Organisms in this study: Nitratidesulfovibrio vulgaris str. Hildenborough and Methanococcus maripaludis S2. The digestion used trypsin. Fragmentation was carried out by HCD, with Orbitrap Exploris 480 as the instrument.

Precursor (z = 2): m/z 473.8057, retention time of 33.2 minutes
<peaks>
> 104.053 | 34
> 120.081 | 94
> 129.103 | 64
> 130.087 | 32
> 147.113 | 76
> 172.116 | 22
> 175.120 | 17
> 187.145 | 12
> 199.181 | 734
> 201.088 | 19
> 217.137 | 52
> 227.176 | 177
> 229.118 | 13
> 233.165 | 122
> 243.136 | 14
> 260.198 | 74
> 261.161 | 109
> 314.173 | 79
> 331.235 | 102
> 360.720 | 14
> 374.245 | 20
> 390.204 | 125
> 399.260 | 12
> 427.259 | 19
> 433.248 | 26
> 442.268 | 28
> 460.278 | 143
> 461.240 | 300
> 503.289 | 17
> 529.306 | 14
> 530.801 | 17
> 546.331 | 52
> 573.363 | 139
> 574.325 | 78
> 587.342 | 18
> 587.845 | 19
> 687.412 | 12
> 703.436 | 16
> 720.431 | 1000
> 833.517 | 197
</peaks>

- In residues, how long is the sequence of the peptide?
  Peptide length = 8 residues.

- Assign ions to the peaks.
  y1 (147.113), y2 (260.198), y3 (331.235), y4 (460.278), y5 (573.363), y6 (720.431), y6²⁺ (360.720), y7 (833.517), b2 (227.176), b3 (374.245), b6 (687.412), y1-H2O (129.103), y1-NH3 (130.087), y4-H2O (442.268), a2 (199.181), int. EA (201.088), int. IF-CO (233.165), int. IE (243.136), int. IF (261.161), int. IEA (314.173), int. FIE (390.204), int. IEAI (427.259), int. FIEA (461.240), int. IFIE (503.289), immonium F (120.081)

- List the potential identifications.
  {"IIFIEAIK": "99%"}

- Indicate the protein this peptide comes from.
  Response receiver domain-containing protein (DVU_1748, Q72B88, Nitratidesulfovibrio vulgaris), residues 466 to 473.